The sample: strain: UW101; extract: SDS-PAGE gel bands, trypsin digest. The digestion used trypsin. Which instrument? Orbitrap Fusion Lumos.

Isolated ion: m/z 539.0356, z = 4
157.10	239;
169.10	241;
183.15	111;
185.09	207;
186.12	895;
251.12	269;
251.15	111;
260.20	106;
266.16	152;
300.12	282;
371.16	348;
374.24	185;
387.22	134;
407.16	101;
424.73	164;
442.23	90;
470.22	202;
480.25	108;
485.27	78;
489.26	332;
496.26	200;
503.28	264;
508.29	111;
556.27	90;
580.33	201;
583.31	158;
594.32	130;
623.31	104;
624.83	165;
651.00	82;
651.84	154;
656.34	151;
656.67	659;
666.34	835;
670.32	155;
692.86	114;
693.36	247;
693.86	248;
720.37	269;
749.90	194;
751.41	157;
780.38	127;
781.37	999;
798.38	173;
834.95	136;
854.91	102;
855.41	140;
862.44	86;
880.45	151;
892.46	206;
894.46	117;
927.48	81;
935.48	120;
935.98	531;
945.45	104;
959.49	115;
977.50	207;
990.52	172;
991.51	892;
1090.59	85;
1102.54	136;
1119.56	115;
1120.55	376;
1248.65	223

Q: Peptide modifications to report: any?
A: Yes: deamidation on N14.

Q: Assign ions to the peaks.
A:
mz,ion
157.10,internal PS-CO
169.10,b2-NH3
185.09,internal PS
186.12,b2
251.15,internal LH
260.20,y2
266.16,internal HK
300.12,internal PSD
371.16,internal PSDA
374.24,y3
407.16,internal YEN
470.22,internal PSDAV
485.27,y4-H2O
496.26,y8²⁺
503.28,y4
508.29,b10-H2O²⁺
556.27,b6
583.31,internal PSDAVL
624.83,y10²⁺
656.67,y17³⁺
666.34,y5
693.36,y11²⁺
693.86,y11²⁺ iso1
749.90,y12²⁺
781.37,y6
834.95,y14²⁺
892.46,y15²⁺
894.46,y7
935.98,y16²⁺
991.51,y8
1102.54,y9-H2O
1120.55,y9
1248.65,y10

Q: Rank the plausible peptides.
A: GKPSDAVLHKEPLN(deam)YENIK, 99%

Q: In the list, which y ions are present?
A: y2, y3, y4, y5, y6, y7, y8, y9, y10, y11, y12, y14, y15, y16 and y17.

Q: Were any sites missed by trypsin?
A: 1 skipped, after K10.